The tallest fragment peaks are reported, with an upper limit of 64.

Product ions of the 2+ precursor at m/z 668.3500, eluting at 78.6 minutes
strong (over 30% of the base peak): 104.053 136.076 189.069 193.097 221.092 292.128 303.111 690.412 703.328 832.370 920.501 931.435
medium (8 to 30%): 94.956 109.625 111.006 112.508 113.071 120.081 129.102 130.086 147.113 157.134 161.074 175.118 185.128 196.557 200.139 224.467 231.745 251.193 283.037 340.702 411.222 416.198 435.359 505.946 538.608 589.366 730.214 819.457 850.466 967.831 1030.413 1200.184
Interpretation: GMNITETVTLTR
Confidence: firm, 99%
Calculated monoisotopic mass: 1334.6864 Da
Precursor error: -0.7 ppm
Intensity explained: 31%
Bonds covered: 7 of 11
Protein's organism: Sparus aurata
Precursor neutral mass: 1334.685 Da
Residues whose order the peaks leave open: G1-M2, V8-T11
Assignments:
m/z 104.053: Imm-M
m/z 161.074: a(2)
m/z 175.118: y(1)
m/z 189.069: b(2)
m/z 303.111: b(3)
m/z 416.198: b(4)
m/z 589.366: y(5)
m/z 690.412: y(6)
m/z 819.457: y(7)
m/z 920.501: y(8)

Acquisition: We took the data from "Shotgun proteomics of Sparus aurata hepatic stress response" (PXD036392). Species of origin: Sparus aurata. Experimental condition: material: liver; trial: overcrowding; time: 54 days. Proteins were digested with trypsin. Recorded on Q Exactive.